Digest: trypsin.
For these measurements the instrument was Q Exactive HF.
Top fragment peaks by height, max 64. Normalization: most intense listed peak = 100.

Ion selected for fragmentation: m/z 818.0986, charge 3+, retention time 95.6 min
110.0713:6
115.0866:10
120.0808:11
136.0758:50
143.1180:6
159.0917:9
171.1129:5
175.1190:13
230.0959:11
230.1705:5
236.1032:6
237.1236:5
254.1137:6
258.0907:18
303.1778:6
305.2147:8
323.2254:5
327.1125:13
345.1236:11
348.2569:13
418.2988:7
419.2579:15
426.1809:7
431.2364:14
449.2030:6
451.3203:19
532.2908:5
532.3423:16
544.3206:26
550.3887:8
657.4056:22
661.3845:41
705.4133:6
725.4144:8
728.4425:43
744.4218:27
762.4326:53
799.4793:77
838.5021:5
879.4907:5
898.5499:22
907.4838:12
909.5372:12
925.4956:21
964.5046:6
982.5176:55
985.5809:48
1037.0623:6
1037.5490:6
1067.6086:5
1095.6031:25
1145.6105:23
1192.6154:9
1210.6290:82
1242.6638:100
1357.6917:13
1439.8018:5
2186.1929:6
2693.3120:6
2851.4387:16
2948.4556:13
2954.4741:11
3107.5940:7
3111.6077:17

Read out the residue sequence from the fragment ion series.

The precursor, m/z 818.0986 with charge state 3+, has neutral mass 2451.274 Da.

The y ions, taken from the C-terminus, build up from water plus a proton (19.018):
y1 175.1190: +156.1012 = R
y2 303.1778: +128.0588 = Q
y3 431.2364: +128.0586 = Q
y4 544.3206: +113.0842 = L/I
y5 657.4056: +113.0850 = L/I
y6 728.4425: +71.0369 = A
y7 799.4793: +71.0368 = A
y8 898.5499: +99.0706 = V
y9 985.5809: +87.0310 = S
y10 1145.6105: +160.0296 = C(+57.02)
y11 1242.6638: +97.0533 = P
y12 1357.6917: +115.0279 = D
The gap from the last y ion to the whole peptide (MH+) is 1094.59, which corresponds to an unresolved gap

In the b series, reading runs from the N-terminus and begins at a proton (1.007):
b1 419.2579: +418.2506 = N with the terminal +304.21
b2 532.3423: +113.0844 = L/I
b3 661.3845: +129.0422 = E
b4 762.4326: +101.0481 = T
b5 925.4956: +163.0630 = Y
b6 982.5176: +57.0220 = G
b7 1095.6031: +113.0855 = L/I
b8 1210.6290: +115.0259 = D

(tmtpro)-NLETYGLDPC(cam)SVAAILQQR matches; calculated mass 2451.275 Da. Caveat: nothing in these steps tells L from I.

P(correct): 99%
Identified fragments: {"y1": 175.1190, "y2": 303.1778, "y3": 431.2364, "y4": 544.3206, "y5": 657.4056, "y6": 728.4425, "y7": 799.4793, "y8": 898.5499, "y9": 985.5809, "y10": 1145.6105, "y11": 1242.6638, "y12": 1357.6917, "b1": 419.2579, "b2": 532.3423, "b3": 661.3845, "b4": 762.4326, "b5": 925.4956, "b6": 982.5176, "b7": 1095.6031, "b8": 1210.6290, "b4-H2O": 744.4218, "b5-H2O": 907.4838, "b6-H2O": 964.5046, "b8-H2O": 1192.6154, "a7": 1067.6086, "int(GL-CO)": 143.1180, "int(GL)": 171.1129, "int(PC(cam)-CO)": 230.0959, "int(PC(cam))": 258.0907, "int(PC(cam)S-H2O)": 327.1125, "int(PC(cam)S)": 345.1236, "int(YGLD)": 449.2030, "Y immonium": 136.0758, "cleaved tag": 305.2147}
Probably mixed in: (tmtpro)-YSVALAWLEPDRPNGVILEYEVK(tmtpro), 4+, precursor 818.21. Ions: y1 451.3203, y2 550.3887, b4 725.4144, b5 838.5021, b6 909.5372, b17 2186.1929